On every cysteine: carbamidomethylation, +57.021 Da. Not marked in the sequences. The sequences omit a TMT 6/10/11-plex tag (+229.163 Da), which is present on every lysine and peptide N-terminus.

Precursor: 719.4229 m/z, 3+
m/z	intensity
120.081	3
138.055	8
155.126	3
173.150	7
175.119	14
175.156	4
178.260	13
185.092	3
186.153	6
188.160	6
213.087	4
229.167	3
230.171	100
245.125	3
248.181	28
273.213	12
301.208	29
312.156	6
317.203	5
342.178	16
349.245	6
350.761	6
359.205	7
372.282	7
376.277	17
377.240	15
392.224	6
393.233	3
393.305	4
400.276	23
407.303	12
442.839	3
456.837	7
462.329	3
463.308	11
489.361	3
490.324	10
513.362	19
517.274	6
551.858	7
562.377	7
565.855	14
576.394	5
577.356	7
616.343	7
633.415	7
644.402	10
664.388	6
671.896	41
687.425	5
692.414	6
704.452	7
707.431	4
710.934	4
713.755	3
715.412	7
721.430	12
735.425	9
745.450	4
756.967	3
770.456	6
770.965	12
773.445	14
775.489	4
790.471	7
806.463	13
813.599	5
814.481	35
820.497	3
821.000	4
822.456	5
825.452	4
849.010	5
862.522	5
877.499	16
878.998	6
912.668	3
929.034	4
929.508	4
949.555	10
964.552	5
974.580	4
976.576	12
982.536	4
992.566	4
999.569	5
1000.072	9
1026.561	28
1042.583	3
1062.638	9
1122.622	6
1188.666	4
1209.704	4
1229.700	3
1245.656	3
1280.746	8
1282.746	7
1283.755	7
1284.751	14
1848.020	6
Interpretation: AVLMEKPDVVVGTPSR 0.99
Precursor mass error: +1.3 ppm | Matched intensity: 50% | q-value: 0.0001 | Observed mass: 2155.247 Da | Order not fixed by the main ion series: P14-S15
Fragment annotation:
175.12 → y(1)
230.17 → intact tag
245.13 → y(2)-NH3
273.21 → a(1)
301.21 → b(1)
312.16 → int PDV
342.18 → y(3)-NH3
359.21 → y(3)
372.28 → a(2)
400.28 → b(2)
513.36 → b(3)
517.27 → y(5)
565.86 → b(6)²⁺
616.34 → y(6)
644.40 → b(4)
671.90 → b(8)²⁺
692.41 → y(11)²⁺
713.76 → parent-NH3³⁺
715.41 → y(7)
721.43 → b(9)²⁺
745.45 → a(5)
770.97 → b(10)²⁺
773.45 → b(5)
814.48 → y(8)
820.50 → b(11)²⁺
821.00 → b(11)²⁺ M+1
822.46 → y(13)²⁺
849.01 → b(12)²⁺
879.00 → y(14)²⁺
929.51 → y(9)
1026.56 → y(10)
Probably co-isolated: FLSSAAAVSK (2+), giving y(1) 376.28, y(2) 463.31, b(2) 490.32, y(3) 562.38, b(3) 577.36, y(4) 633.42, b(4) 664.39, y(5) 704.45, b(5) 735.43, y(6) 775.49, b(6) 806.46, y(7) 862.52, b(7) 877.50, y(8) 949.56, b(8) 976.58, y(9) 1062.64

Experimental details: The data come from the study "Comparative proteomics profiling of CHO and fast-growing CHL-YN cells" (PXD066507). Taxon: Cricetulus griseus. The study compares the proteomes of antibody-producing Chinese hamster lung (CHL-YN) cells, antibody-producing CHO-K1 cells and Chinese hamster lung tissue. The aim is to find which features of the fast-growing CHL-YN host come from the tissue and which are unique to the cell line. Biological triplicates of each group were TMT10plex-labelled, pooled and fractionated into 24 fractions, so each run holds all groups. Digest: trypsin. The peptide ions were fragmented by HCD; the mass spectrometer was Orbitrap Fusion Lumos.